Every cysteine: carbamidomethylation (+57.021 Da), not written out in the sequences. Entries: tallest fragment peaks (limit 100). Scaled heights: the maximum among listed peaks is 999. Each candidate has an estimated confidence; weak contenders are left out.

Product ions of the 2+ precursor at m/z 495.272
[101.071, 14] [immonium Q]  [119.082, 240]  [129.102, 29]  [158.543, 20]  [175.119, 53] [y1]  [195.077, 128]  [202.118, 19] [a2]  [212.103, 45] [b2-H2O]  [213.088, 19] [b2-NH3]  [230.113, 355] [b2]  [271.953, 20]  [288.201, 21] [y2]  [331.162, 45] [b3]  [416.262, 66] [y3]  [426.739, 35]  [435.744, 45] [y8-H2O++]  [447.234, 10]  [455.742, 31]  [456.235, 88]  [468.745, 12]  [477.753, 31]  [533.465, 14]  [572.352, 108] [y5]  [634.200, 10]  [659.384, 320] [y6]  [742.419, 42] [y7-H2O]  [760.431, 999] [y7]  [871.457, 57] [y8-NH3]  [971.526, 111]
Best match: TQTSGVQIR
How sure: secure, 99%
Share of listed intensity explained: 74%
Cleavages seen: 6 of 8
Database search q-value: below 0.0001
From protein: Phenylalanine--tRNA ligase alpha subunit (pheS, P67037)
Location: 168-176
Observed mass: 988.529 Da

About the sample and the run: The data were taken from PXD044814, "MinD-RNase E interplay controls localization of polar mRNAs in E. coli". Sample origin: Escherichia coli. Sample conditions: strain: chi1488 (minicell-producing); material: minicells (cell poles); extract: anti-GFP pull-down of MS2-GFP-bound RNA, on-bead tryptic digest. Digestion protease: trypsin. The spectra were recorded on Q Exactive Plus. Charge deconvolution was applied to those fragments whose charge was readable.